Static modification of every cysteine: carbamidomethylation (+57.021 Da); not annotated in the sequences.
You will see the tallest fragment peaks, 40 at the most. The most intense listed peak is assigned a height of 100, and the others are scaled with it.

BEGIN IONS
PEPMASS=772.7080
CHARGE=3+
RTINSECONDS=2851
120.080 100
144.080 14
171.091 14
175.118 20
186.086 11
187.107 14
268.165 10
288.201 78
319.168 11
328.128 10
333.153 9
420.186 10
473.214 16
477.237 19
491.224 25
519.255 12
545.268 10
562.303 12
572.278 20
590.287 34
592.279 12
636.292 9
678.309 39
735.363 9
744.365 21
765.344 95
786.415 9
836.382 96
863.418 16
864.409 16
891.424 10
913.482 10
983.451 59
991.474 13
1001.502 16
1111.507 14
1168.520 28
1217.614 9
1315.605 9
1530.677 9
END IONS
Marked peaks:
175.118	y1
319.168	y3
477.237	y5
678.309	y7
765.344	y8
836.382	y9
983.451	y10
1111.507	y11
1168.520	y12
1315.605	y13
1530.677	y16
187.107	b2
519.255	b6
590.287	b7
786.415	b9
1001.502	b12
572.278	b7-H2O
186.086	int. GQ
268.165	int. APV
333.153	int. FGQ
120.080	F immonium
ID: VSGFGAAPVASGFGQFASSNGTSGR
Probability correct: 99%
Competing matches: none
Calculated monoisotopic mass: 2315.0931 Da | Precursor error: +3.9 ppm | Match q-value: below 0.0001 | Protein match: Guanyl-specific ribonuclease pgl-3 (pgl-3, G5EBV6) | Position in protein: 603-627 | Protein's organism: Caenorhabditis elegans

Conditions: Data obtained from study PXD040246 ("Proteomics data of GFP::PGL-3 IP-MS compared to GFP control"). Biological source: Caenorhabditis elegans. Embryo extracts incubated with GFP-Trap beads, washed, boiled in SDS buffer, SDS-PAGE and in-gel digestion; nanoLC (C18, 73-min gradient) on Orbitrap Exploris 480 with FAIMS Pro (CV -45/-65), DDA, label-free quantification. Conditions of this sample: material: embryos; treatment: heat stress (26 °C); extract: GFP-Trap immunoprecipitation. The enzyme used for digestion was trypsin. The instrument in this experiment was Orbitrap Exploris 480; ions were fragmented by HCD.